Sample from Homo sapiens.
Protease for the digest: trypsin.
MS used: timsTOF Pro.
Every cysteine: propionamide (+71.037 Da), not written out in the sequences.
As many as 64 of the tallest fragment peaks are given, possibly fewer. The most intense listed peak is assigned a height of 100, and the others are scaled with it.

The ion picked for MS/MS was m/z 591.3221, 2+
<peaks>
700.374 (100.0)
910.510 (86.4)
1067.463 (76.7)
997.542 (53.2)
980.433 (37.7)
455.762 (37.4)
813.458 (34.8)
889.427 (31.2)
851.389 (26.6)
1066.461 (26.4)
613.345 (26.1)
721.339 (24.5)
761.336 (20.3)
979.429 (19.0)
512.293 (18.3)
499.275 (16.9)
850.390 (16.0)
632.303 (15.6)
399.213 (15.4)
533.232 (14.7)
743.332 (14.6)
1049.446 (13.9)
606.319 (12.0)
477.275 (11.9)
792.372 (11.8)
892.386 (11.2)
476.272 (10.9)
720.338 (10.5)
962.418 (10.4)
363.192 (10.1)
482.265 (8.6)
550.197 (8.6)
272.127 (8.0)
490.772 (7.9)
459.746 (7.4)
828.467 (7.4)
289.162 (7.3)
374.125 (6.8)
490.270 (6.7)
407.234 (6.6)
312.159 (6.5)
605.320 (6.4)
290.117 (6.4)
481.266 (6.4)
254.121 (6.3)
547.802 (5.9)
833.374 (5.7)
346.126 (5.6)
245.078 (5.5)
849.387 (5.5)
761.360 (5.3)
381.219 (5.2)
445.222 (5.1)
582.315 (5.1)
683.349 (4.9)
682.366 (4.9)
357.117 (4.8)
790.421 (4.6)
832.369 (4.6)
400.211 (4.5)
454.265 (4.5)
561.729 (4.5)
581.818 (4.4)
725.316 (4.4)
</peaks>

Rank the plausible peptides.
SPSPISTLSHR (very high, 99%)

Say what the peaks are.
y3 at 399.213, y4 at 512.293, y5 at 613.345, y6 at 700.374, y7 at 813.458, y7++ at 407.234, y8 at 910.510, y8++ at 455.762, y9 at 997.542, y9++ at 499.275, y10++ at 547.802, b3 at 272.127, b5 at 482.265, y6-H2O at 682.366, y6-NH3 at 683.349, y9-H2O++ at 490.270, a5 at 454.265, precursor-H2O++ at 582.315, y9-H2O++ isotope at 490.772

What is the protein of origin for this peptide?
Metabotropic glutamate receptor 5 (GRM5, P41594), residues 1018 to 1028.

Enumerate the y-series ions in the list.
y3, y4, y5, y6, y7, y8, y9 and y10.

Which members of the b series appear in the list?
b3 and b5.

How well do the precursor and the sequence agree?
That is an error of +8.1 ppm, since the calculated m/z is 591.3173.